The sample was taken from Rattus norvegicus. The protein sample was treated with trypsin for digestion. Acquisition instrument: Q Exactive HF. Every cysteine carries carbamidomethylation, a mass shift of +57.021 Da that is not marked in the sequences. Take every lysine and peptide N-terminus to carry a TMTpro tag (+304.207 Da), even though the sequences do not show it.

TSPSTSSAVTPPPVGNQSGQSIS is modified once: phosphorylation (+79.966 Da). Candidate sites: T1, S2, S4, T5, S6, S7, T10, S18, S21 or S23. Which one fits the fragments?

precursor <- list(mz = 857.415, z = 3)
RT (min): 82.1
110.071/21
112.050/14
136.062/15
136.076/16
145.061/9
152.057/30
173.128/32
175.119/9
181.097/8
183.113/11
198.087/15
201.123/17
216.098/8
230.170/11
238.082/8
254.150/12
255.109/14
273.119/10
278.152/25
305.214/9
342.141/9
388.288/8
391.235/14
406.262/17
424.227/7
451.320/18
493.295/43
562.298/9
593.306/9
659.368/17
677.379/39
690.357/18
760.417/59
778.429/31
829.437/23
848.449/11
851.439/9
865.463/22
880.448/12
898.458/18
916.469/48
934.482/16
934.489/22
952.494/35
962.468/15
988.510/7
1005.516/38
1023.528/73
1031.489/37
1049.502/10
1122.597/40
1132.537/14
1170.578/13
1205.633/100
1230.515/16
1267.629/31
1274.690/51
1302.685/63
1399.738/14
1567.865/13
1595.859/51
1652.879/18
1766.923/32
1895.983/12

Localized to T10: TSPSTSSAVT[+79.9663]PPPVGNQSGQSIS. Fits T10, not S7: b7 at 952.494, b8 at 1023.528 and b9 at 1122.597. Modification at T10 explains b7 at 952.494, b8 at 1023.528 and b9 at 1122.597; modification at S6 does not. A modification at T10 accounts for b7 at 952.494, b8 at 1023.528 and b9 at 1122.597, whereas one at T5 does not.

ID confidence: secure, 99%
Assigned peaks:
1170.578  y12
1267.629  y13
406.262  b1
493.295  b2
677.379  b4
778.429  b5
865.463  b6
952.494  b7
1023.528  b8
1122.597  b9
201.123  y2-H2O
659.368  b4-H2O
760.417  b5-H2O
934.482  b7-H2O
1005.516  b8-H2O
1205.633  b10-H3PO4
1302.685  b11-H3PO4
1399.738  b12-H3PO4
1595.859  b14-H3PO4
1652.879  b15-H3PO4
1766.923  b16-H3PO4
145.061  internal SG
198.087  internal QS-H2O
216.098  internal QS
254.150  internal PVG
255.109  internal QSG-H2O
273.119  internal QSG
391.235  internal PPPV
562.298  internal PPPVGN
593.306  internal PPVGNQ
305.214  tag ion